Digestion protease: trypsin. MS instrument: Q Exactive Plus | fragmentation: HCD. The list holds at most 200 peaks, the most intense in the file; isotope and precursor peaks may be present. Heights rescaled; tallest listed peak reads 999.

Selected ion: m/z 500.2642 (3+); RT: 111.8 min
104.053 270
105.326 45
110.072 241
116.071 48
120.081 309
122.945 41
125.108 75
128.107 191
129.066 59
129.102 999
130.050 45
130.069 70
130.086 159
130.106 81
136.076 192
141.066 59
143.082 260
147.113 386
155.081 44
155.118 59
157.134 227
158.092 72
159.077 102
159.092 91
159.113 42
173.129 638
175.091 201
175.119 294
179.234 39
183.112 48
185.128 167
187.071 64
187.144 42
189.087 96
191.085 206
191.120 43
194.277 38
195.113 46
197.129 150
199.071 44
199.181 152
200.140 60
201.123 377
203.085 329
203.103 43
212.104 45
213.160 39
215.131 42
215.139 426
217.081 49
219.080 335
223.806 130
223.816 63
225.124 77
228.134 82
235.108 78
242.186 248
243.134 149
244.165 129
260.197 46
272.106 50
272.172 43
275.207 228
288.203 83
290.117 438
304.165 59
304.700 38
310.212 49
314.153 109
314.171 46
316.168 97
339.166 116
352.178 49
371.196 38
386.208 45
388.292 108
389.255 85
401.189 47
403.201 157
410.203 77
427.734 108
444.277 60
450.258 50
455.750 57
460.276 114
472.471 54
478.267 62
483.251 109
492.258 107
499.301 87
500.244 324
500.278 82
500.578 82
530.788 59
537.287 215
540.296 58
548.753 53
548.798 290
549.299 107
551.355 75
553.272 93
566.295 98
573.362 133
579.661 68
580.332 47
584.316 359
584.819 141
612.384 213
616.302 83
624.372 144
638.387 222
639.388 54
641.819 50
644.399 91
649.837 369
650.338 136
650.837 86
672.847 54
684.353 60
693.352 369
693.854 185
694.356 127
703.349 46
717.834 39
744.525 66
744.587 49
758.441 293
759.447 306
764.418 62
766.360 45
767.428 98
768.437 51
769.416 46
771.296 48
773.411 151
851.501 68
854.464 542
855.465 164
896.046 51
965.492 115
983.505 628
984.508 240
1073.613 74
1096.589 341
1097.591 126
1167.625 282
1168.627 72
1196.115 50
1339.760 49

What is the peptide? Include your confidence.
LSMALESESYIKK 99%

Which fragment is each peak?
147.113: y1
275.207: y2
388.292: y3
551.355: y4
638.387: y5
767.428: y6
854.464: y7
427.734: y7 2+
983.505: y8
492.258: y8 2+
1096.589: y9
548.798: y9 2+
1167.625: y10
584.316: y10 2+
649.837: y11 2+
693.352: y12 2+
201.123: b2
403.201: b4
129.102: y1-H2O
130.086: y1-NH3
965.492: y8-H2O
483.251: y8-H2O 2+
684.353: y12-H2O 2+
183.112: b2-H2O
314.153: b3-H2O
173.129: a2
272.106: int SMA-H2O
290.117: int SMA
314.171: int ALE
316.168: int MAL
104.053: imm. M
136.076: imm. Y
549.299: y9 2+ iso1
584.819: y10 2+ iso1
639.388: y5 iso1
650.338: y11 2+ iso1
650.837: y11 2+ iso2
693.854: y12 2+ iso1
694.356: y12 2+ iso2
768.437: y6 iso1
855.465: y7 iso1
984.508: y8 iso1
1097.591: y9 iso1
1168.627: y10 iso1
Looks chimeric with: ADLKPVLNISTTTK, 3+, precursor 500.96. Ions: b2 187.071, y4 450.258, y5 537.287, b6 624.372, y7 764.418, b8 851.501, y10 1073.613